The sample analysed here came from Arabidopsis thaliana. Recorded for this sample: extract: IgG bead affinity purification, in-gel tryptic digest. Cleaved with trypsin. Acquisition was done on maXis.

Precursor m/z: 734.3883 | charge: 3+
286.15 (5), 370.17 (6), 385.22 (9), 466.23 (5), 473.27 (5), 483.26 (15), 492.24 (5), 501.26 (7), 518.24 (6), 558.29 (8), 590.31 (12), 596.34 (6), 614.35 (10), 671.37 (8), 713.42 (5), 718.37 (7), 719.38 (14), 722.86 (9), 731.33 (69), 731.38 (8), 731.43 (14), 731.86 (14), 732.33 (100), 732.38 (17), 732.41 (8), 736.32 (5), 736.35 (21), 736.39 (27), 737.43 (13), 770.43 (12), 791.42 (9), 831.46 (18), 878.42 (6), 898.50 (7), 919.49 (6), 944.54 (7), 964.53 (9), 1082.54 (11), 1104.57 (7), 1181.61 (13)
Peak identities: b5+ 558.29, y5+ 590.31, b6+ 671.37, y6+ 718.37, b7+ 770.43, y7+ 831.46, b8+ 898.50, y8+ 944.54, y9+ 1104.57
Candidate sequences: {"KSENVLVQQAC(cam)ILQSNLEK": "confident"}
Mods: carbamidomethylation on C11
Chemical formula: C93H161N27O32S
Error: -4.1 ppm
Explained intensity: 16%
Bond coverage: 9 of 18
Neutral mass: 2200.143 Da
Order not fixed by the main ion series: K1-V5, Q9-A10, S15-K19